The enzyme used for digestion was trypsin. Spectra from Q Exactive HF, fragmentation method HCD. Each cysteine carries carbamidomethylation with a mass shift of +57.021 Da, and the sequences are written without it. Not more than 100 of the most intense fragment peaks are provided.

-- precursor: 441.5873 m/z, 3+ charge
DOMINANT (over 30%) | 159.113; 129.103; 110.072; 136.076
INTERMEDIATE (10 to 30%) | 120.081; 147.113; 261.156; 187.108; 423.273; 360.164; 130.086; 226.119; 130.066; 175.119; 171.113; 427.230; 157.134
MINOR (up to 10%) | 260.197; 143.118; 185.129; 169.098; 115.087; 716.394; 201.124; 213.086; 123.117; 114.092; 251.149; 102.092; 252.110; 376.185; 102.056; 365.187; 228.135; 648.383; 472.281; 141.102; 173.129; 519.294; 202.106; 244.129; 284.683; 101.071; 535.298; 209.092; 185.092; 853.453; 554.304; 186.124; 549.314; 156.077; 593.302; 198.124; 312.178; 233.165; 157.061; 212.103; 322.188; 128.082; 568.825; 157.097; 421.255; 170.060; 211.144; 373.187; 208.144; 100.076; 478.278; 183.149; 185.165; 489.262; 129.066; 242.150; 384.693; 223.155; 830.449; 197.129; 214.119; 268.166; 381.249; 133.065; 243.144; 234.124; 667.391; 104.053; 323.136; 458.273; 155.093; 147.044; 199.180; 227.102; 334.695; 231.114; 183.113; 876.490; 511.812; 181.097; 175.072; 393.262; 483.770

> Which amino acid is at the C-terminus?
Lysine (K).

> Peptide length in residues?
Peptide length = 12 residues.

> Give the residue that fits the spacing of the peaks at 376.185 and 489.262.
Spacing 113.077 -> leucine or isoleucine (L/I), residue mass 113.084.

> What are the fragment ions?
Imm-H at 110.07 | y1-H2O at 129.10 | y1-NH3 at 130.09 | y1 at 147.11 | a2 at 159.11 | b2-H2O at 169.10 | b2 at 187.11 | y2-H2O at 243.14 | y2-NH3 at 244.13 | y2 at 261.16 | b3-H2O at 268.17 | internal ALH at 322.19 | y3 at 376.19 | internal VALH at 421.26 | y7^2+ at 427.23 | internal LHNL at 478.28 | y8^2+ at 483.77 | y4 at 489.26 | y9^2+ at 519.29 | y10^2+ at 568.83 | y6 at 716.39 | y7 at 853.45

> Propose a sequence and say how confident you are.
SVVALHNLIDNK
Conf.: 0.99

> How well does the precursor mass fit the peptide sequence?
The computed m/z is 441.5857; the error is therefore +3.5 ppm.

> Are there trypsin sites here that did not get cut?
No, none.